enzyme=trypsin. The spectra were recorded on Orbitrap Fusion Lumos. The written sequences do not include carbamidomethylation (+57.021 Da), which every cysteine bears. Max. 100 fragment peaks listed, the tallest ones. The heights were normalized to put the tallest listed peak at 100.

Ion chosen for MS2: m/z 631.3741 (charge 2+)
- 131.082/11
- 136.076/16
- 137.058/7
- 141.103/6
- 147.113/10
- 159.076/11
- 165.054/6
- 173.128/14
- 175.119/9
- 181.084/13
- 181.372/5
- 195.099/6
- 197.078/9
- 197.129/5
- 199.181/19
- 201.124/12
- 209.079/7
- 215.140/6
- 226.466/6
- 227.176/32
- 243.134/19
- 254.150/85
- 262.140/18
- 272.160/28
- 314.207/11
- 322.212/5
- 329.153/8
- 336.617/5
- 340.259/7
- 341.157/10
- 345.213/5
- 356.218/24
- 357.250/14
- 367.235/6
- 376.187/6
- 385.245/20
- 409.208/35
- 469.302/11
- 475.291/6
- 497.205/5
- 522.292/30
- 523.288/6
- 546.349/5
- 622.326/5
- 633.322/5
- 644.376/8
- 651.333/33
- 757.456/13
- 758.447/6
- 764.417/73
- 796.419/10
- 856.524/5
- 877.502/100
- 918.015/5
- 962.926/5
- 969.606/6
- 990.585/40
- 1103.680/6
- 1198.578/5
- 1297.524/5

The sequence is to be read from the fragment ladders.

For precursor m/z 631.3741 and charge 2+: neutral mass 1260.734 Da.

y ladder, starting at 19.018 for water plus a proton, read from the C-terminus:
y1 147.113: +128.095 = K
y2 262.140: +115.027 = D
y3 409.208: +147.068 = F
y4 522.292: +113.084 = L/I
y5 651.333: +129.041 = E
y6 764.417: +113.084 = L/I
y7 877.502: +113.085 = L/I
y8 990.585: +113.083 = L/I
y9 1103.680: +113.095 = L/I
Mass difference, last y ion to MH+: 158.06 = a gap that could be A + S, or G + T

b ladder, read from the N-terminal end, beginning with a proton (1.007):
b2 159.076: +158.069 = a gap that could be A + S, or G + T
b3 272.160: +113.084 = L/I
b4 385.245: +113.085 = L/I

Sequence with mass gaps: (158.069 Da)LLLLELFDK. I and L are not distinguished.

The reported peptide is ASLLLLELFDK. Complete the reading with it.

Gap 158.069 -> AS (158.069)
Calculated mass 1260.733 Da; observed 1260.734 Da.

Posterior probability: 99%
What each peak is: a2 131.082, y1 147.113, b2 159.076, SL-CO internal 173.128, LL-CO internal 199.181, SL internal 201.124, LE-CO internal 215.140, LL internal 227.176, LE internal 243.134, b3-H2O 254.150, y2 262.140, b3 272.160, SLL internal 314.207, LLL internal 340.259, LLE internal 356.218, a4 357.250, b4-H2O 367.235, LFD internal 376.187, b4 385.245, y3 409.208, LLLE internal 469.302, y4 522.292, y5-H2O 633.322, y5 651.333, y6 764.417, y7 877.502, y8 990.585, y9 1103.680